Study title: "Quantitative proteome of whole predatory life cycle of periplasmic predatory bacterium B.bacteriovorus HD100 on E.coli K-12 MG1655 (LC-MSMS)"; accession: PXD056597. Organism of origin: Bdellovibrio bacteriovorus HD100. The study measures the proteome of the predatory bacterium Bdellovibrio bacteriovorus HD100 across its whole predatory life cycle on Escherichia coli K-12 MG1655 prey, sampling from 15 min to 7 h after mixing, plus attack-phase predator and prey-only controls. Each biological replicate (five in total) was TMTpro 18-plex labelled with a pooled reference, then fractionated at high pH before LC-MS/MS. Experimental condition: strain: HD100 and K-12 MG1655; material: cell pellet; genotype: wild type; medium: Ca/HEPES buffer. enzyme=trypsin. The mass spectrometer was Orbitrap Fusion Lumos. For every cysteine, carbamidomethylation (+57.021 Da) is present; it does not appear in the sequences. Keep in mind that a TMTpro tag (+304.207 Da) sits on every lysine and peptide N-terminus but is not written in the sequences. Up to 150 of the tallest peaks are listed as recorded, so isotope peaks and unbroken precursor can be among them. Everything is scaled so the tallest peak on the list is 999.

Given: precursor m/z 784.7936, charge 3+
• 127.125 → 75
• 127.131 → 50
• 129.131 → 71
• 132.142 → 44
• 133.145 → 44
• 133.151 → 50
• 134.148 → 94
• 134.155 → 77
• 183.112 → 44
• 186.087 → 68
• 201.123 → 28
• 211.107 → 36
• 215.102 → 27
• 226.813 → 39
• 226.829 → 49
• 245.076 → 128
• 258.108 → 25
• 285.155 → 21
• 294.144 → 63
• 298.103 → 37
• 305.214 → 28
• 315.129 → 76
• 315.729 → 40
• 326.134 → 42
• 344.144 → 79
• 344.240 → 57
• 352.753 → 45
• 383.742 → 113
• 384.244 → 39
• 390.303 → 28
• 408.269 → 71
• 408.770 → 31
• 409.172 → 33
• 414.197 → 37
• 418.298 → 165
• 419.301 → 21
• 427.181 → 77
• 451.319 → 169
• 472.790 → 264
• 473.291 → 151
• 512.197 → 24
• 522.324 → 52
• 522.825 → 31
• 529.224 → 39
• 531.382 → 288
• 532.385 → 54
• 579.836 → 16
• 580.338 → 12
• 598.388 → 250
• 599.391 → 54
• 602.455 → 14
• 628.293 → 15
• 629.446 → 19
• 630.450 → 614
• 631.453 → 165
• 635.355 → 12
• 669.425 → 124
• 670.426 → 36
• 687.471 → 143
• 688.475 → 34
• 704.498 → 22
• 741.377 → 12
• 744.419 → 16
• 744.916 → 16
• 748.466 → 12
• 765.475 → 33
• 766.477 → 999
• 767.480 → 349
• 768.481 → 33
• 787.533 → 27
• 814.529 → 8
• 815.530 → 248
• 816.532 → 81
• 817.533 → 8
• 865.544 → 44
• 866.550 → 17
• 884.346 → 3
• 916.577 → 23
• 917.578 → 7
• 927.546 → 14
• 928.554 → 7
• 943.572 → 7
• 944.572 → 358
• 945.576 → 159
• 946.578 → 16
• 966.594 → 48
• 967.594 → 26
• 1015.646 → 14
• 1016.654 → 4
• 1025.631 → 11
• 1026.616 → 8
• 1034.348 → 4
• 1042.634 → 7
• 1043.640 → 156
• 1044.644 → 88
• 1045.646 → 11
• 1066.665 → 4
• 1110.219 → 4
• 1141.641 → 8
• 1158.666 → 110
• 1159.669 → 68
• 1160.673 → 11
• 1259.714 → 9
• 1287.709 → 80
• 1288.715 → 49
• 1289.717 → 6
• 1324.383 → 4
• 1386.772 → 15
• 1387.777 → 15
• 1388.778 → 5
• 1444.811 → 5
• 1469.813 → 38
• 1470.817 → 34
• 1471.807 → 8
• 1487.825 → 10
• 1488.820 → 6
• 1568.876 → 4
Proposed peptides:
1. ILVGQEVDEVTVPAFK	very strong
Calculated mass: 2351.3597 Da
Precursor mass error: -0.3 ppm
Explained intensity: 83%
Bond coverage: 15 of 15
Taxon: Bdellovibrio bacteriovorus
What each peak is:
451.319 → y1
598.388 → y2
669.425 → y3
766.477 → y4
383.742 → y4++
865.544 → y5
966.594 → y6
418.298 → b1
531.382 → b2
630.450 → b3
687.471 → b4
815.530 → b5
944.572 → b6
1043.640 → b7
1158.666 → b8
1287.709 → b9
1386.772 → b10
1487.825 → b11
748.466 → y4-H2O
927.546 → b6-NH3
1025.631 → b7-H2O
1026.616 → b7-NH3
1141.641 → b8-NH3
1469.813 → b11-H2O
1568.876 → b12-H2O
390.303 → a1
602.455 → a3
787.533 → a5
916.577 → a6
1015.646 → a7
1259.714 → a9
183.112 → int(VT-H2O)
186.087 → int(GQ)
201.123 → int(VT)
215.102 → int(VD)
245.076 → int(DE)
258.108 → int(QE)
285.155 → int(VGQ)
315.129 → int(GQE)
326.134 → int(EVD-H2O)
344.144 → int(EVD)
414.197 → int(VGQE)
305.214 → cleaved tag
127.125 → reporter ion
127.131 → reporter ion
129.131 → reporter ion
132.142 → reporter ion
133.145 → reporter ion
133.151 → reporter ion
134.148 → reporter ion
134.155 → reporter ion
384.244 → y4++ M+1
419.301 → b1 M+1
532.385 → b2 M+1
599.391 → y2 M+1
631.453 → b3 M+1
670.426 → y3 M+1
688.475 → b4 M+1
767.480 → y4 M+1
768.481 → y4 M+2
816.532 → b5 M+1
817.533 → b5 M+2
866.550 → y5 M+1
917.578 → a6 M+1
928.554 → b6-NH3 M+1
945.576 → b6 M+1
946.578 → b6 M+2
967.594 → y6 M+1
1016.654 → a7 M+1
1044.644 → b7 M+1
1045.646 → b7 M+2
1159.669 → b8 M+1
1160.673 → b8 M+2
1288.715 → b9 M+1
1289.717 → b9 M+2
1387.777 → b10 M+1
1388.778 → b10 M+2
1470.817 → b11-H2O M+1
1488.820 → b11 M+1